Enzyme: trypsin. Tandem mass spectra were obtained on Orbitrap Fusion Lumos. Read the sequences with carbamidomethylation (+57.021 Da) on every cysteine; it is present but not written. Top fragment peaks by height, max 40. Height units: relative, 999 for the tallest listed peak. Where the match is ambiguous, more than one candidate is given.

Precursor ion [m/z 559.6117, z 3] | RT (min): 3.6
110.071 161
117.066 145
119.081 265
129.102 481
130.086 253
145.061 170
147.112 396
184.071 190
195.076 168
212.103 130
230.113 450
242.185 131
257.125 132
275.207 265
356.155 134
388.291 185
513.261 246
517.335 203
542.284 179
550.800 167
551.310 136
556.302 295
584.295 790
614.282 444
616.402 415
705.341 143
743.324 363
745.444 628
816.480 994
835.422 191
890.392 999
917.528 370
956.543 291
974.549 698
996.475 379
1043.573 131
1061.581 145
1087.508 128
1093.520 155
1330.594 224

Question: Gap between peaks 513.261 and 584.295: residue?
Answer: That is a gap of 71.034, so it matches alanine (A) (residue mass 71.037).

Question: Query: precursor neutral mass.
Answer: Using (m/z − 1.00728) × 3, the mass is 1675.813 Da.

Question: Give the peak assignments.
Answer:
147.112	y(1)
705.341	y(6)
996.475	y(9)
1093.520	y(10)
513.261	b(4)
584.295	b(5)
835.422	b(8)
1087.508	b(10)
1330.594	b(12)
129.102	y(1)-H2O
130.086	y(1)-NH3
242.185	y(2)-H2O
556.302	a(5)
110.071	immonium H

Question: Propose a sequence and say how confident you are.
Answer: RPMQAPPGHDQDSLK
Assignment confidence: 99%

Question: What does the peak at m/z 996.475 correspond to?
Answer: The peak at m/z 996.475 is the ion y(9), which here means the last 9 residues (PGHDQDSLK), charge 1+.

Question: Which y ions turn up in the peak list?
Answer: y1, y6, y9 and y10.